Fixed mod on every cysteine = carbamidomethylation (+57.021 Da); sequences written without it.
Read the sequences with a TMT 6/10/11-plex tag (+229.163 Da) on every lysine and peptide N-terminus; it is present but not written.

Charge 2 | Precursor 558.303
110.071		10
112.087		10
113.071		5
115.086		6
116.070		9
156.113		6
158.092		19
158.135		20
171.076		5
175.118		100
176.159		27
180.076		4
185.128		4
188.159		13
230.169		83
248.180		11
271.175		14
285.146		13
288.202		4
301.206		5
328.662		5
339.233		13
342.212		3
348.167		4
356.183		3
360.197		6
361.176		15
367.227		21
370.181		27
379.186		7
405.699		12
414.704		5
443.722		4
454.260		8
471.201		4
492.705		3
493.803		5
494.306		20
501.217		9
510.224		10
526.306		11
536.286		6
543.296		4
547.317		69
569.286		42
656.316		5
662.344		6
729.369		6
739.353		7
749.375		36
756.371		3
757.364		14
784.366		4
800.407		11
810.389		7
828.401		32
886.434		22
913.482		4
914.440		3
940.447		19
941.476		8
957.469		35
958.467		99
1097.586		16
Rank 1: HSDSTALR
Estimated confidence: firm
Lower-ranked matches: none
Mods: only the fixed ones; Molecular formula: C43[13C]4H79N14[15N]O16; Bond coverage: 7 of 7; From protein: CTHRC1 C-terminal domain-containing protein (NEMVEDRAFT_v1g197953, A7RJB4); Taxon: Nematostella vectensis; Neutral mass: 1114.591 Da
Assignments:
imm(H) 110.071
imm(R-NH3) 112.087
y1-NH3 158.092
y1 175.118
internal-AL 185.128
cleaved tag 230.169
y2-NH3 271.175
y2 288.202
b4++ 328.662
a1 339.233
y3-NH3 342.212
b1 367.227
b5-H2O++ 370.181
b5++ 379.186
b6-H2O++ 405.699
b6++ 414.704
b2 454.260
y5 547.317
b3 569.286
b4 656.316
y6 662.344
a5 729.369
b5-H2O 739.353
y7 749.375
b5 757.364
a6 800.407
b6-H2O 810.389
b6 828.401
b7 941.476

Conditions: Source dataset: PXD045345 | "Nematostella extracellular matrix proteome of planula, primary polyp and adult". The analysed material came from Nematostella vectensis. The sample: material: decellularized mesoglea (extracellular matrix). The digest was prepared with trypsin. What were the spectra measured on? Q Exactive.